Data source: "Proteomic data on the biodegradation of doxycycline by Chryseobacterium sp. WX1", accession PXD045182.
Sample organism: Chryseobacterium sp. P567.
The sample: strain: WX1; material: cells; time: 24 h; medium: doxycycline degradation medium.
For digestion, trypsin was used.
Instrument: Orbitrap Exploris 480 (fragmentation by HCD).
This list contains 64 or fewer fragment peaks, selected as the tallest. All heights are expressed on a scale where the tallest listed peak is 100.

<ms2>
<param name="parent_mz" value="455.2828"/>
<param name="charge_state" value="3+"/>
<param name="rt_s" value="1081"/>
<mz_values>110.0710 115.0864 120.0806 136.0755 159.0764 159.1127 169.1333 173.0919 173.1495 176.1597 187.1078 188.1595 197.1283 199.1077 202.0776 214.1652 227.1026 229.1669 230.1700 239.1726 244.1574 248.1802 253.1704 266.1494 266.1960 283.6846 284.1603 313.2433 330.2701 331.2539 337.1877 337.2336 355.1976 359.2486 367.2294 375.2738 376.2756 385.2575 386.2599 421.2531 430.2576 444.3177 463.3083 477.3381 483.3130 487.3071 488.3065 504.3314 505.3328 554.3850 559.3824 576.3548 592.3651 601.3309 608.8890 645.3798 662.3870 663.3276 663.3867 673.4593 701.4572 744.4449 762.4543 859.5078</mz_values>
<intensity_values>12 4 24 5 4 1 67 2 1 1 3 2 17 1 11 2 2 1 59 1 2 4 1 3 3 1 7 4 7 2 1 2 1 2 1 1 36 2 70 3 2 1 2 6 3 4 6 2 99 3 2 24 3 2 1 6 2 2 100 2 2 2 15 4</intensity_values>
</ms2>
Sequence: FK(tmt)PVSAEK(tmt), near certain, 99%
Elemental formula: C58[13C]8H108N12[15N]2O16; Calculated mass: 1362.8277 Da; Precursor mass error: -0.8 ppm; Explained intensity: 74%; Bond coverage: 6 of 7; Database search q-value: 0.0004
Explained peaks: immonium F (120.08) | internal SA (159.08) | internal VS-CO (159.11) | internal PV-CO (169.13) | internal VS (187.11) | internal PV (197.13) | tag ion (230.17) | y2-H2O²⁺ (244.16) | b2²⁺ (253.17) | internal PVS-H2O (266.15) | internal PVS (284.16) | internal PVSA (355.20) | y1-NH3 (359.25) | y1 (376.28) | a2 (477.34) | y2-H2O (487.31) | b2-NH3 (488.31) | b2 (505.33) | internal K(tmt)PV (554.39) | y3 (576.35) | y7²⁺ (608.89) | y4-H2O (645.38) | y4 (663.39) | a4 (673.46) | b4 (701.46) | y5-H2O (744.44) | y5 (762.45)